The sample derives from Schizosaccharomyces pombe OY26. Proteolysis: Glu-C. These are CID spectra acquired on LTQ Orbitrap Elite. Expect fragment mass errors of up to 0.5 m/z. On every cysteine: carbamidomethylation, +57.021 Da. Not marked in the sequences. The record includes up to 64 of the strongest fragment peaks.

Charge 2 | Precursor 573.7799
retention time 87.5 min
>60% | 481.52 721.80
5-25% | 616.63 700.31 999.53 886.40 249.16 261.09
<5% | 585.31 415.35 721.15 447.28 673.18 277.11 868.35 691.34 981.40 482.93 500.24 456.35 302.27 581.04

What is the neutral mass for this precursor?
A neutral mass of 1145.545 Da follows from (m/z − 1.00728) × 2.

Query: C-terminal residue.
E = glutamate.

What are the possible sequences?
1) VDQLEDSVIE | 0.99

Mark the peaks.
261.09 is y2, 447.28 is y4, 456.35 is b4, 585.31 is b5, 673.18 is y6-H2O, 691.34 is y6, 700.31 is b6, 868.35 is b8-H2O, 886.40 is b8, 981.40 is b9-H2O, 999.53 is b9

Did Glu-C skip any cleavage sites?
1: after E5.

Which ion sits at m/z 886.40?
Peak m/z 886.40 -> b8: the first 8 residues (VDQLEDSV), charge 1+.